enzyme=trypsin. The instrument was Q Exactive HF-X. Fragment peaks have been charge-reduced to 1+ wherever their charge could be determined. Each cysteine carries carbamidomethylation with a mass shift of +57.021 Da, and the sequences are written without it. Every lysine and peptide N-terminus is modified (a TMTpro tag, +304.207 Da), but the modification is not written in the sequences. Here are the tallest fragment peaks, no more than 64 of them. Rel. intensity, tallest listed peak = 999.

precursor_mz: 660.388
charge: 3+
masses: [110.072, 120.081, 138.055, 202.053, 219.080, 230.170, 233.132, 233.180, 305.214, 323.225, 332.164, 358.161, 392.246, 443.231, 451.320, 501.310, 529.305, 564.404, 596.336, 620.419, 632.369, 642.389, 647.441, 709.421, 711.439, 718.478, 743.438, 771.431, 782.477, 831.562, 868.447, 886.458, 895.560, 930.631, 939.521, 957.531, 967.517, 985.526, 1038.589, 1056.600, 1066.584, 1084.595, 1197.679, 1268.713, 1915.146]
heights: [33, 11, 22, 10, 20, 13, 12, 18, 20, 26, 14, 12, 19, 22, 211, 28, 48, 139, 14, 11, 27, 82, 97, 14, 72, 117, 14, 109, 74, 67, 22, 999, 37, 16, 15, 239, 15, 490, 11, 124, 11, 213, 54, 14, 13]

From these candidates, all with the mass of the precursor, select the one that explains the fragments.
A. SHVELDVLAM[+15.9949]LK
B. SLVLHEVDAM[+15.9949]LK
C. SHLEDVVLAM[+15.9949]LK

Option C, SHLEDVVLAM[+15.9949]LK.

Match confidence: 99%
Peak annotations:
* 886.458 = b5+
* 985.526 = b6+
* 957.531 = a6+
* 1084.595 = b7+
* 451.320 = y1+
* 564.404 = y2+
* 1056.600 = a7+
* 718.478 = y4-CH4SO+
* 771.431 = b4+
* 647.441 = y3-CH4SO+
* 642.389 = b3+
* 782.477 = y4+
* 711.439 = y3+
* 831.562 = y5-CH4SO+
* 1197.679 = b8+
* 529.305 = b2+
* 895.560 = y5+
* 110.072 = immonium H
* 501.310 = a2+
* 868.447 = b5-H2O+
* 305.214 = tag ion
* 219.080 = AM[+15.9949] internal
* 392.246 = b1+
* 930.631 = y6-CH4SO+
* 967.517 = b6-H2O+
* 743.438 = a4+
* 332.164 = LAM[+15.9949] internal
* 1268.713 = b9+
* 358.161 = LED internal
* 1066.584 = b7-H2O+